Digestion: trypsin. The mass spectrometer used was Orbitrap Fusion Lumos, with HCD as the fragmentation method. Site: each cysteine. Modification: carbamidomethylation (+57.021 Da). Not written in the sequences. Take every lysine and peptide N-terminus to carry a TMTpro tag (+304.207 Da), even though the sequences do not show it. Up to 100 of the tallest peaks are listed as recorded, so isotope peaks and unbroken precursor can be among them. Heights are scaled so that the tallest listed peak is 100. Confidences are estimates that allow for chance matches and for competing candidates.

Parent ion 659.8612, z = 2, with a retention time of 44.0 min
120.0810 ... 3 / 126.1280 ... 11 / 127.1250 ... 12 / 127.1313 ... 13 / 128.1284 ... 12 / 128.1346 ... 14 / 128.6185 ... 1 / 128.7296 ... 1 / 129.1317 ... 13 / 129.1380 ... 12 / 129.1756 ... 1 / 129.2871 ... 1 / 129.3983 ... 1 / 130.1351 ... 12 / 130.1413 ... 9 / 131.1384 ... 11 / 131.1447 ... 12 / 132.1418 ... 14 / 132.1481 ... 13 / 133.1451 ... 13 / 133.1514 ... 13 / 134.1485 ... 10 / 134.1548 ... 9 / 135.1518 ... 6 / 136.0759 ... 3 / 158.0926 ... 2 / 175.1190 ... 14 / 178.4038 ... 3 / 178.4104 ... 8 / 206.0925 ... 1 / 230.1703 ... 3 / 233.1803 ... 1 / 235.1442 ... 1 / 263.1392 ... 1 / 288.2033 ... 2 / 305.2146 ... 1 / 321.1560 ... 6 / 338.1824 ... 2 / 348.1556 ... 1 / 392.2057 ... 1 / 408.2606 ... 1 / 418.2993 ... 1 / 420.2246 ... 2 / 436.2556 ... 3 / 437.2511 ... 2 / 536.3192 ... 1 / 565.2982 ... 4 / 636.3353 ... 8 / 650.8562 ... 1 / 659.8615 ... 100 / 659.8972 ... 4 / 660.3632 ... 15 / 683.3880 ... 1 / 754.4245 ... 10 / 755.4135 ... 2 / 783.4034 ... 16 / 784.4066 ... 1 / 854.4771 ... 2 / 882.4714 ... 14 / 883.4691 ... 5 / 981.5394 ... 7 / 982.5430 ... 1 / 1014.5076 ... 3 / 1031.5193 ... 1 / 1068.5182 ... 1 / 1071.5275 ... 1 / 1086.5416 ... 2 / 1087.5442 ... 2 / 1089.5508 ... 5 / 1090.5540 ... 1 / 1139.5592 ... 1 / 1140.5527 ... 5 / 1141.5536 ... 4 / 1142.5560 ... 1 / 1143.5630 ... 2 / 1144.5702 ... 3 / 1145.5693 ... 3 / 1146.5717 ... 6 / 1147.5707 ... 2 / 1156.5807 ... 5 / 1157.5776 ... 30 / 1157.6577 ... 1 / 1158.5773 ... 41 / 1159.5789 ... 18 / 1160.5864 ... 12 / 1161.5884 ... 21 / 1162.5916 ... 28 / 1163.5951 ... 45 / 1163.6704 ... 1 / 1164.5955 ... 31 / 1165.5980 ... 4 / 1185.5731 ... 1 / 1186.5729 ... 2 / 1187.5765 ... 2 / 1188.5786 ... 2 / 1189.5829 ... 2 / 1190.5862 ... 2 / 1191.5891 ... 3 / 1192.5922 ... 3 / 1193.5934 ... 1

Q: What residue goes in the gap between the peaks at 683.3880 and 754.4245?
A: The gap amounts to 71.0365; the matching residue is alanine (A) at residue mass 71.0371.

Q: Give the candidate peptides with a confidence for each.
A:
#1 MEAFVVYR - high

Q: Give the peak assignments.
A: {"659.8615": "precursor^2", "783.4034": "b4", "660.3632": "precursor^2 isotope", "128.1346": "reporter ion", "882.4714": "b5", "175.1190": "y1", "132.1418": "reporter ion", "127.1313": "reporter ion", "129.1317": "reporter ion", "133.1451": "reporter ion", "133.1514": "reporter ion", "132.1481": "reporter ion", "128.1284": "reporter ion", "127.1250": "reporter ion", "129.1380": "reporter ion", "130.1351": "reporter ion", "131.1447": "reporter ion", "126.1280": "reporter ion", "131.1384": "reporter ion", "134.1485": "reporter ion", "754.4245": "y6", "130.1413": "reporter ion", "134.1548": "reporter ion", "636.3353": "b3", "981.5394": "b6", "135.1518": "reporter ion", "321.1560": "y2-17", "883.4691": "b5 isotope", "565.2982": "b2", "436.2556": "b1", "136.0759": "imm. Y", "120.0810": "imm. F", "338.1824": "y2", "437.2511": "y3", "158.0926": "y1-17", "755.4135": "a4", "420.2246": "y3-17", "854.4771": "a5", "683.3880": "y5", "305.2146": "intact tag", "536.3192": "y4", "784.4066": "b4 isotope", "408.2606": "a1", "982.5430": "b6 isotope", "348.1556": "int EAF", "650.8562": "precursor-18^2"}